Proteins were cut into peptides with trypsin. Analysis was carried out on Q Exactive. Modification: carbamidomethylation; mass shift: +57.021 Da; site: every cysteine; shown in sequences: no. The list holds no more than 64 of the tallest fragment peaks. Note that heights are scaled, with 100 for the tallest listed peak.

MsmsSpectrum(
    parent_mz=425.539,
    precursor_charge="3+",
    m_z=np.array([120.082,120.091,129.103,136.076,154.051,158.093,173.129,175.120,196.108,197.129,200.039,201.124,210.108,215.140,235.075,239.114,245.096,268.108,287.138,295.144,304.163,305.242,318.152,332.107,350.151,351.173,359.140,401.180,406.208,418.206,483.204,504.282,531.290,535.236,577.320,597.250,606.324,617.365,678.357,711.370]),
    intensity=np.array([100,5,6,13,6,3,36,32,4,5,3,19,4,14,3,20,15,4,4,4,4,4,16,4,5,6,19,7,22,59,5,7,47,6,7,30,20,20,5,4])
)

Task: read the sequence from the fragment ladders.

The precursor at m/z 425.539, charge 3+, has a neutral mass of 1273.595 Da.

y ions read from the C-terminal end; the starting point is water plus a proton (19.018):
y1 175.120: +156.102 = R
y2 304.163: +129.043 = E
y3 418.206: +114.043 = N
y4 531.290: +113.084 = L/I
y5 678.357: +147.067 = F
What remains between the final y ion and the whole peptide (MH+)? 596.25 = a gap, not read here

b-ion series, N-terminus onward, starting at 1.007 (a proton):
b2 239.114: +238.107 = a gap that may be H + T (this step gives no order)
b4 483.204: +244.090 = a gap that may be M(+15.99) + P (this step gives no order)
b5 597.250: +114.046 = N

So far the sequence reads <238.107><244.090>NFLNER, with masses in place of the unread parts. Leu and Ile weigh the same, so both are written L.

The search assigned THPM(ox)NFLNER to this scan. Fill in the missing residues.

TH weighs 238.107, for the gap of 238.107.
PM(ox) weighs 244.088, for the gap of 244.090.
The peptide's calculated mass is 1273.587 Da.

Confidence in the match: very strong
Assigned peaks:
  175.12 y1
  304.16 y2
  418.21 y3
  531.29 y4
  678.36 y5
  239.11 b2
  483.20 b4
  597.25 b5
  158.09 y1-NH3
  287.14 y2-NH3
  401.18 y3-NH3
  245.10 int PM(ox)
  359.14 int PM(ox)N
  120.08 Imm-F